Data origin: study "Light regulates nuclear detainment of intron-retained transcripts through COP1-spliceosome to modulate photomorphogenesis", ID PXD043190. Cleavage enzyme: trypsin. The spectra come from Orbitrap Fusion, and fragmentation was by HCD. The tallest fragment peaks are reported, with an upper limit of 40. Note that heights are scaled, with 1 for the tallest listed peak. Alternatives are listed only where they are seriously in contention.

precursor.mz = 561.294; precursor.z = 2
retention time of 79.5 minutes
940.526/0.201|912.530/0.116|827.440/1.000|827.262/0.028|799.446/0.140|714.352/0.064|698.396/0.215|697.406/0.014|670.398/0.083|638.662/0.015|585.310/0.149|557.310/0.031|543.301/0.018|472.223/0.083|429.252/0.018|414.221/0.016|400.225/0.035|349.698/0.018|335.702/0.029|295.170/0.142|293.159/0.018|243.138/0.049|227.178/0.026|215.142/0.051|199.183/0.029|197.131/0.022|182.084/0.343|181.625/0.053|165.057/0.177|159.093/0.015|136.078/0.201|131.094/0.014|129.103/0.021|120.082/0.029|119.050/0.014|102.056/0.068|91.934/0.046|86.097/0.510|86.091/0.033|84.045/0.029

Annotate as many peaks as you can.
  182.084 y1
  295.170 y2
  472.223 b4
  585.310 b5
  293.159 b5 2+
  698.396 b6
  349.698 b6 2+
  827.440 b7
  414.221 b7 2+
  940.526 b8
  557.310 a5
  670.398 a6
  799.446 a7
  912.530 a8
  199.183 internal-IL-CO
  215.142 internal-EI-CO
  227.178 internal-IL
  243.138 internal-EI
  84.045 Imm-E-H2O
  86.097 Imm-L/I
  102.056 Imm-E
  136.078 Imm-Y

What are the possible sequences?
  GREEILELY	99%

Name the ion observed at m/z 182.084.
Ion y1 is the peak at m/z 182.084: the last residue (Y), charge 1+.

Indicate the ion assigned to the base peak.
The ion at m/z 827.440 is b7, corresponding to the first 7 residues (GREEILE), charge 1+.

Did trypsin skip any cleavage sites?
1; cleavage was missed after R2.

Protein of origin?
ATP-dependent zinc metalloprotease FTSH 11, chloroplastic/mitochondrial (FTSH11, Q9FGM0), residues 532 to 540 (shared; other genes: 2).